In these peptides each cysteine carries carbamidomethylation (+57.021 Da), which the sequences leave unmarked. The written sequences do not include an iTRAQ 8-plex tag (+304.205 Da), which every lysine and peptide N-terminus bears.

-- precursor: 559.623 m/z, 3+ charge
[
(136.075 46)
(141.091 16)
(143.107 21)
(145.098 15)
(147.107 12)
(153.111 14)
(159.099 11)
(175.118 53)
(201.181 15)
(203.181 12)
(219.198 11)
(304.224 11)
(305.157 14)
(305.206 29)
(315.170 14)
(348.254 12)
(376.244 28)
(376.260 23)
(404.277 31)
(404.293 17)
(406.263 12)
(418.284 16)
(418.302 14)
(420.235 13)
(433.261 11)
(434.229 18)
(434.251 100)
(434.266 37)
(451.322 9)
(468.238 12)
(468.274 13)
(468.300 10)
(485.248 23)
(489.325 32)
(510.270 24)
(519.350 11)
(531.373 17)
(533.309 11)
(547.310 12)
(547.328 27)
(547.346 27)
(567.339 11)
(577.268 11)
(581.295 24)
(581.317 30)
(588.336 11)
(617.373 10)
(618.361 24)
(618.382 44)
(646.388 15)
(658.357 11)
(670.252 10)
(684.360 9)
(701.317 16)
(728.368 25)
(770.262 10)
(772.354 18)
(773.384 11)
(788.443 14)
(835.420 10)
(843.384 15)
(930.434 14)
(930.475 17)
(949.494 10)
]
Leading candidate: ELAESDFASTFR
Est. probability: 0.99
Modifications: only the fixed ones
Elemental formula: C67[13C]7H113N18[15N]O25
Monoisotopic mass: 1675.8360 Da
Species: Felis catus
Precursor neutral mass: 1675.847 Da
Residues whose order the peaks leave open: S9-F11
Labelled peaks: 175.118 y1, 510.270 y4, 581.295 y5, 728.368 y6, 843.384 y7, 930.434 y8, 434.251 b1, 547.346 b2, 618.382 b3, 949.494 b6, 305.157 y2-NH3, 406.263 a1, 519.350 a2

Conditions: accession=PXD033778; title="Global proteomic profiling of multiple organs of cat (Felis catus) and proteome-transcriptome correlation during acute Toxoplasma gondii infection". Material from Felis catus was analysed. Sample conditions: time: 7 days post-infection. The protease used was trypsin. Source instrument: TripleTOF 5600.